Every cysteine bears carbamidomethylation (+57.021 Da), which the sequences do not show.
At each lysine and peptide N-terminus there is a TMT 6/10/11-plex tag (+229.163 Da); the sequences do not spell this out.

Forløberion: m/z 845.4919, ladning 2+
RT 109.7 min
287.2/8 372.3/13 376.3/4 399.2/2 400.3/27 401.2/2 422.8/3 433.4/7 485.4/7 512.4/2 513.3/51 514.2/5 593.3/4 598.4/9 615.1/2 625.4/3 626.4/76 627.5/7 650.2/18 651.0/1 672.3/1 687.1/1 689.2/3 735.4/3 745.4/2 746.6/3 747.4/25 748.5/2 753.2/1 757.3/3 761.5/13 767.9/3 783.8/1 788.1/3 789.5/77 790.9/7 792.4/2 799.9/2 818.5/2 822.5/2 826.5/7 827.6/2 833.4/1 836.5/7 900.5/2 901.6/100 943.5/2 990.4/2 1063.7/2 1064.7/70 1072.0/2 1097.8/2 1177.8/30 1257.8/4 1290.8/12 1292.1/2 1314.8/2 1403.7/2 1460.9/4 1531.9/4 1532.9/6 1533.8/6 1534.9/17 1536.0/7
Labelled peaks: 376.3 y1 +K | 433.4 y2 +G | 593.3 y3 +C | 650.2 y4 +G | 747.4 y5 +P | 422.8 y6²⁺ +P | 901.6 y7 +G | 1064.7 y8 +Y | 1177.8 y9 +L | 1290.8 y10 +L | 287.2 b1 +G | 400.3 b2 +L | 513.3 b3 +L | 626.4 b4 +L | 789.5 b5 +Y | 1257.8 b10 | 1314.8 b11 +G | 826.5 y6-H2O | 372.3 a2 | 485.4 a3 | 598.4 a4 | 761.5 a5 | 836.5 precursor-H2O²⁺ | 401.2 b2 iso1 | 514.2 b3 iso1 | 627.5 b4 iso1 | 748.5 y5 iso1
Putative IDs:
* GLLLYGPPGCGK, probability 60%
* GILLYGPPGCGK, probability 35%

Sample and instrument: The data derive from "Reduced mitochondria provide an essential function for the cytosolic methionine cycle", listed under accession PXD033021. The sample analysed here came from Paratrimastix pyriformis. The sample: material: cells; tmt channels: differential centrifugation subcellular fractions (LOPIT). Digestion protease: trypsin. How were the spectra acquired? On Orbitrap Fusion, using CID. Low-resolution MS/MS; allow 0.5 m/z on fragment masses.